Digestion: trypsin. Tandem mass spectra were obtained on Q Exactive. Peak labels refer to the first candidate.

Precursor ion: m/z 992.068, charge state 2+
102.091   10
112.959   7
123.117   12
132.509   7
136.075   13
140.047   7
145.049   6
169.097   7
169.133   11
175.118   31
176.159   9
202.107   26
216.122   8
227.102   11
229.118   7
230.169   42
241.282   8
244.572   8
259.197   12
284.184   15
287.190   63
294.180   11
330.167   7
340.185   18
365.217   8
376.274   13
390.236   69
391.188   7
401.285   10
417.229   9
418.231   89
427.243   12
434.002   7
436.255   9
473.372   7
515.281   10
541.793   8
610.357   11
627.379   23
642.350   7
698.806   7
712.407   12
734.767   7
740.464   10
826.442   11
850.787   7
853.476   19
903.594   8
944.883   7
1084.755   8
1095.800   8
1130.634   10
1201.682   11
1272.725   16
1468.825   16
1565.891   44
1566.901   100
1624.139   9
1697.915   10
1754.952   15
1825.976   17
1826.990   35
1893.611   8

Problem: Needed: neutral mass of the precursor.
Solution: Mass (neutral) 1982.121 Da, computed as (m/z − 1.00728) × 2.

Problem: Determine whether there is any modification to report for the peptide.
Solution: Yes. Reportable: a TMT 6/10/11-plex tag on the N-terminus.

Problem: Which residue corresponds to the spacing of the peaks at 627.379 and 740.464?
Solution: The peaks are 113.085 apart, matching leucine or isoleucine (L/I) with residue mass 113.084.

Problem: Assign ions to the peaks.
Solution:
| m/z | ion |
|---|---|
| 418.231 | b2 |
| 390.236 | a2 |
| 287.190 | b1 |
| 1565.891 | y14 |
| 230.169 | tag ion |
| 175.118 | y1 |
| 627.379 | y5 |
| 853.476 | b7 |
| 340.185 | internal IPE |
| 1272.725 | y11 |
| 136.075 | imm(Y) |
| 259.197 | a1 |
| 294.180 | internal PPV |
| 610.357 | y5-NH3 |
| 1201.682 | y10 |
| 227.102 | internal PE |
| 515.281 | b3 |
| 740.464 | y6 |
| 401.285 | y3 |
| 436.255 | internal PPVAA |
| 365.217 | internal PPVA |

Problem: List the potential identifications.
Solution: {"(tmt)-GMPPVAAYLNIPEIIR": 0.99}

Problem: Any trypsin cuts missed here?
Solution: Missed sites: 0.

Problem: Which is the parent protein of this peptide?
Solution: Pyruvate carboxylase (NEMVEDRAFT_v1g178585, A7RIZ1), residues 102 to 117; the same sequence is also encoded elsewhere (other genes: 2).

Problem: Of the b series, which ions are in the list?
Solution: b1, b2, b3 and b7.